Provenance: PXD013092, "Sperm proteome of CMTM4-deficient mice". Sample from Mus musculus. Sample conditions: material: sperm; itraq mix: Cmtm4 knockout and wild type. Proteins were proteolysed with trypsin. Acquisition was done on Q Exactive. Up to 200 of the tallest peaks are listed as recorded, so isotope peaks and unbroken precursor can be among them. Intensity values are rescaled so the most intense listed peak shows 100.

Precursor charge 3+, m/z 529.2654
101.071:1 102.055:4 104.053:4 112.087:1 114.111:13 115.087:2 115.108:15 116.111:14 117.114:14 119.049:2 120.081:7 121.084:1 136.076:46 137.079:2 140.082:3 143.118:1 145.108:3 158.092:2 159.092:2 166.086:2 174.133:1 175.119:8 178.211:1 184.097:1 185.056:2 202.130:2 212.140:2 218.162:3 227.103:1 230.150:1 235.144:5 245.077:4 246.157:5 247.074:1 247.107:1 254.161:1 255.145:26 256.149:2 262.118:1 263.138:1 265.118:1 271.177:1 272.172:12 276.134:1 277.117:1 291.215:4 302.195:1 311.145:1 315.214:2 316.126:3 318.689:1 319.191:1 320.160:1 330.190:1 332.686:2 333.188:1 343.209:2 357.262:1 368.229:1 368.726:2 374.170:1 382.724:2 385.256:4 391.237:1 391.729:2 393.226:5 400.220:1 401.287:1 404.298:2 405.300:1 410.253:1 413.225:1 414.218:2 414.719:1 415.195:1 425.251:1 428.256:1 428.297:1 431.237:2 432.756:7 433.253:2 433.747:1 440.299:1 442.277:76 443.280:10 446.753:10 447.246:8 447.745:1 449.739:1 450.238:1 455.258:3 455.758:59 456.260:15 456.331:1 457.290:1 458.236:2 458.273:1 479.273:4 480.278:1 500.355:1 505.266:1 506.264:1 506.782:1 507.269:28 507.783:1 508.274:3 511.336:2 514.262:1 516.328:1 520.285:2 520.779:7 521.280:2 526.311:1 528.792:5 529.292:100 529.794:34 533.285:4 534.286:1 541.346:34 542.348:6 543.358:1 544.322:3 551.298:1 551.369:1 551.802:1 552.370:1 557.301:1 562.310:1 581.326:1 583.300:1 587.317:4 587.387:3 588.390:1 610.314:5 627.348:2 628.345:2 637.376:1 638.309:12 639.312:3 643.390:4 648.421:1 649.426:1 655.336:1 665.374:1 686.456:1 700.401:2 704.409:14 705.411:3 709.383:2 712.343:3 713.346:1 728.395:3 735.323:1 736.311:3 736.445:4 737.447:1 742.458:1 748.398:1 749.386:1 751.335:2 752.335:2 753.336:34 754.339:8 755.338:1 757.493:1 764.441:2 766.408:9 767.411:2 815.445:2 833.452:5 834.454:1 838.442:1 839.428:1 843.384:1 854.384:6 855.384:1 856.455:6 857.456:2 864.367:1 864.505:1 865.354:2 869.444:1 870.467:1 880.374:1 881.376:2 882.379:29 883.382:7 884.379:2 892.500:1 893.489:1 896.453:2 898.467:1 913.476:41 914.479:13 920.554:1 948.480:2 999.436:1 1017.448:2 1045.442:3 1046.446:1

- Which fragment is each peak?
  [(175.119, "y(1) +R"), (272.172, "y(2) +P"), (385.256, "y(3) +L"), (442.277, "y(4) +G"), (541.346, "y(5) +V"), (271.177, "y(5)^2"), (704.409, "y(6) +Y"), (833.452, "y(7) +E"), (948.480, "y(8) +D"), (246.157, "b(1) +(+144.10)-T"), (393.226, "b(2) +F"), (507.269, "b(3) +N"), (638.309, "b(4) +M"), (753.336, "b(5) +D"), (882.379, "b(6) +E"), (1045.442, "b(7) +Y"), (158.092, "y(1)-17"), (254.161, "y(2)-18"), (255.145, "y(2)-17"), (368.229, "y(3)-17"), (425.251, "y(4)-17"), (815.445, "y(7)-18"), (735.323, "b(5)-18"), (736.311, "b(5)-17"), (864.367, "b(6)-18"), (865.354, "b(6)-17"), (218.162, "a(1)"), (479.273, "a(3)"), (610.314, "a(4)"), (854.384, "a(6)"), (1017.448, "a(7)"), (235.144, "int(YV-28)"), (245.077, "int(DE)"), (247.074, "int(MD)"), (262.118, "int(FN)"), (263.138, "int(YV)"), (320.160, "int(YVG)"), (102.055, "immonium E"), (104.053, "immonium M"), (112.087, "immonium R-17"), (120.081, "immonium F"), (136.076, "immonium Y"), (145.108, "tag ion"), (114.111, "tag reporter"), (115.108, "tag reporter"), (116.111, "tag reporter"), (117.114, "tag reporter"), (121.084, "immonium F iso1"), (137.079, "immonium Y iso1"), (256.149, "y(2)-17 iso1"), (443.280, "y(4) iso1"), (480.278, "a(3) iso1"), (508.274, "b(3) iso1"), (542.348, "y(5) iso1"), (639.312, "b(4) iso1"), (705.411, "y(6) iso1"), (754.339, "b(5) iso1"), (755.338, "b(5) iso2"), (834.454, "y(7) iso1"), (855.384, "a(6) iso1"), (883.382, "b(6) iso1"), (884.379, "b(6) iso2"), (1046.446, "b(7) iso1")]

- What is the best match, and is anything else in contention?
  (+144.10)-TFNMDEYVGLPR, high, 99%

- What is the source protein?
  Glucosamine-6-phosphate deaminase 1 (Gnpda1, O88958), residues 68 to 79; number of other genes with the same peptide: 1.